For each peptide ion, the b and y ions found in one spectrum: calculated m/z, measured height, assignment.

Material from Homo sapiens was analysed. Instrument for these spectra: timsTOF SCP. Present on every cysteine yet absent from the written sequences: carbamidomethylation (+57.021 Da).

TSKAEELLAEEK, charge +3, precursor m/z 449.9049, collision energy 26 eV
[276.155,88] y2
[317.182,30] b3
[323.656,100] b6^2+
[388.219,48] b4
[476.235,95] y4
[517.262,53] b5
[589.319,22] y5
[646.304,85] b6
[702.403,48] y6
[759.388,44] b7
[960.488,14] y8

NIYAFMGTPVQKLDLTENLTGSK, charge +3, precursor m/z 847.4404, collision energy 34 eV
[228.134,57] b2
[291.166,52] y3
[391.198,56] b3
[392.214,56] y4
[462.235,48] b4
[481.761,28] y9^2+
[609.303,54] b5
[619.341,39] y6
[723.894,32] y13^2+
[740.344,53] b6
[748.384,42] y7
[789.903,55] b14^2+
[797.365,44] b7
[821.954,47] y15^2+
[846.445,39] b15^2+
[849.431,54] y8
[872.478,87] y16^2+
[898.413,17] b8
[900.989,48] y17^2+
[962.515,31] y9
[966.509,57] y18^2+
[1040.043,77] y19^2+
[1075.054,30] b19^2+
[1075.562,54] y20^2+
[1077.542,22] y10
[1157.093,100] y21^2+
[1222.593,29] b11

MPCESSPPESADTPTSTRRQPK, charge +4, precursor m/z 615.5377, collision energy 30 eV
[535.807,100] y9^2+
[586.331,45] y10^2+
[605.206,16] b5
[643.844,31] y11^2+
[679.363,39] y12^2+
[692.238,48] b6
[722.879,51] y13^2+
[789.291,29] b7
[835.926,36] y15^2+
[884.453,37] y16^2+
[1015.386,29] b9
[1044.460,36] b19^2+

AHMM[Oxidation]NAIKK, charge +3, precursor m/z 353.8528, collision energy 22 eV
[275.208,67] y2
[340.144,100] b3
[388.292,77] y3
[426.228,53] y7^2+
[459.329,53] y4
[573.372,33] y5
[601.222,88] b5
[672.259,53] b6
[720.407,53] y6
[851.448,8] y7

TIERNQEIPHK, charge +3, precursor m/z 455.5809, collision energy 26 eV
[247.658,69] y4^2+
[284.172,30] y2
[371.696,51] b6^2+
[381.224,100] y3
[436.217,46] b7^2+
[494.309,35] y4
[511.281,56] y8^2+
[575.802,84] y9^2+
[614.326,45] b5
[623.351,54] y5
[632.344,66] y10^2+
[742.384,37] b6
[871.427,12] b7
[984.511,27] b8

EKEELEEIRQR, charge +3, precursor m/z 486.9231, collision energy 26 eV
[286.685,37] y4^2+
[303.178,12] y2
[351.206,40] y5^2+
[387.187,27] b3
[415.728,51] y6^2+
[472.270,38] y7^2+
[536.791,84] y8^2+
[572.363,20] y4
[601.312,100] y9^2+
[629.314,44] b5
[665.360,59] y10^2+
[701.405,22] y5
[887.399,15] b7

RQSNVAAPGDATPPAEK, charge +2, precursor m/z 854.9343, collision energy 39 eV
[444.245,57] y4
[486.242,68] b4
[541.298,100] y5
[585.310,53] b5
[642.346,58] y6
[656.347,36] b6
[713.383,46] y7
[727.385,32] b7
[982.484,23] y10
[996.486,29] b10
[1552.760,6] y16

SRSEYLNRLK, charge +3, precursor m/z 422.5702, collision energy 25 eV
[331.172,27] b3
[416.298,22] y3
[460.215,100] b4
[503.757,66] b8^2+
[530.341,54] y4
[560.299,28] b9^2+
[623.278,83] b5
[643.425,23] y5
[736.362,11] b6
[806.488,24] y6
[850.405,20] b7
[935.531,17] y7

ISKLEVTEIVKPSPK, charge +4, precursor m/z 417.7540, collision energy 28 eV
[244.166,48] y2
[329.218,6] b3
[331.198,55] y3
[428.250,100] y4
[442.302,83] b4
[499.798,79] y9^2+
[549.332,40] y10^2+
[556.345,74] y5
[571.345,37] b5
[613.853,37] y11^2+
[655.414,58] y6
[670.413,26] b6
[768.498,29] y7
[771.461,52] b7
[897.540,53] y8
[900.504,29] b8
[998.588,11] y9

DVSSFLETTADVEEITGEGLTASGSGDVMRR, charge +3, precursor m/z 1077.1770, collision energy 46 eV
[302.135,61] b3
[410.708,100] y7^2+
[649.319,61] b6
[778.362,80] b7
[1090.018,67] y21^2+
[1226.585,80] y24^2+
[1291.106,25] y25^2+
[1347.648,71] y26^2+
[1492.717,75] y15

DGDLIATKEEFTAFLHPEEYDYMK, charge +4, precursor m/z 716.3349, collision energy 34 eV
[278.153,43] y2
[288.083,69] b3
[401.167,34] b4
[489.200,95] y7^2+
[514.251,38] b5
[537.726,81] y8^2+
[769.872,100] b14^2+
[822.374,60] y13^2+

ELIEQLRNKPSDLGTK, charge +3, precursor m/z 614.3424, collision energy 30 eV
[243.134,45] b2
[356.218,47] b3
[359.193,41] y7^2+
[418.266,48] y4
[485.261,30] b4
[533.293,64] y5
[558.312,31] y10^2+
[613.319,42] b5
[614.854,52] y11^2+
[620.325,26] y6
[678.883,64] y12^2+
[712.381,44] b12^2+
[717.378,93] y7
[743.405,100] y13^2+
[799.947,55] y14^2+
[959.516,27] y9

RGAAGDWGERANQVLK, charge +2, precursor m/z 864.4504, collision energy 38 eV
[356.204,79] b4
[413.226,100] b5
[528.253,93] b6
[714.332,86] b7
[1200.648,81] y10